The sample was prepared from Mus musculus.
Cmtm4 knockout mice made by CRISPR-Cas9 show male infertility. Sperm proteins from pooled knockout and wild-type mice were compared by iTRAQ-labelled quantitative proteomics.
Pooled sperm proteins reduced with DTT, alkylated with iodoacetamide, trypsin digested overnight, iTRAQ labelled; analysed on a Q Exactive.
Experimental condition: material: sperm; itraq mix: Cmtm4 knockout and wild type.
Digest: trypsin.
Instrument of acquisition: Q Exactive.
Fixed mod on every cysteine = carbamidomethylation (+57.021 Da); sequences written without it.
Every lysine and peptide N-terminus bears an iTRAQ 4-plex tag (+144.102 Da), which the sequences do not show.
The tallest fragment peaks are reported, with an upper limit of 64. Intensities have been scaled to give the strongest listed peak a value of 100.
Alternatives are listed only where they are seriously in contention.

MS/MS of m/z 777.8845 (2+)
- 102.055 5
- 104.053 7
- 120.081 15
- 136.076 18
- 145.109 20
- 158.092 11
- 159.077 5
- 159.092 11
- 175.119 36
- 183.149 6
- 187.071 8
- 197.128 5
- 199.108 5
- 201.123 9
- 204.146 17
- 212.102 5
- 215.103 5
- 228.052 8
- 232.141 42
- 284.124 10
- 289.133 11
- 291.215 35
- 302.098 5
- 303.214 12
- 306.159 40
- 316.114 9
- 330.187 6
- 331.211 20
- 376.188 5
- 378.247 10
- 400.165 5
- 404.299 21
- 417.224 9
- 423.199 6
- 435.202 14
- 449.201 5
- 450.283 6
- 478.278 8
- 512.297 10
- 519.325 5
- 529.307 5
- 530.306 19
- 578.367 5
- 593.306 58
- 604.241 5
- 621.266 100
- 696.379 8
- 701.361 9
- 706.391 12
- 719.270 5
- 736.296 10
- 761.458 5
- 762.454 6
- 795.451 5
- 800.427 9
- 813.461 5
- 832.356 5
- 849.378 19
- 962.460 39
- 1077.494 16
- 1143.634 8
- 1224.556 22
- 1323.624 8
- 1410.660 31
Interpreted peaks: y1 +R 175.119; y2 +M 306.159; y3 +E 435.202; y5 +GE 621.266; y6 +D 736.296; y7 +L 849.378; y8 +I 962.460; y9 +D 1077.494; y10 +F 1224.556; y11 +V 1323.624; b1 +S 232.141; b2 +V 331.211; b3 +F 478.278; b4 +D 593.306; b5 +I 706.391; y1-17 158.092; y2-17 289.133; y5-17 604.241; y6-17 719.270; y7-17 832.356; a1 204.146; a2 303.214; a3 450.283; GE-28 internal 159.077; GE internal 187.071; DGE internal 302.098; GEE internal 316.114; FDI internal 376.188; Imm-E 102.055; Imm-M 104.053; Imm-F 120.081; intact tag 145.109
Proposed peptides: {"SVFDILDGEEMR": 0.99}
Elemental formula: C64[13C]3H107N16[15N]O23S
Theoretical neutral mass: 1553.7517 Da
Precursor mass error: +1.7 ppm
Neutral mass: 1553.754 Da
Order taken from the database: G8-E9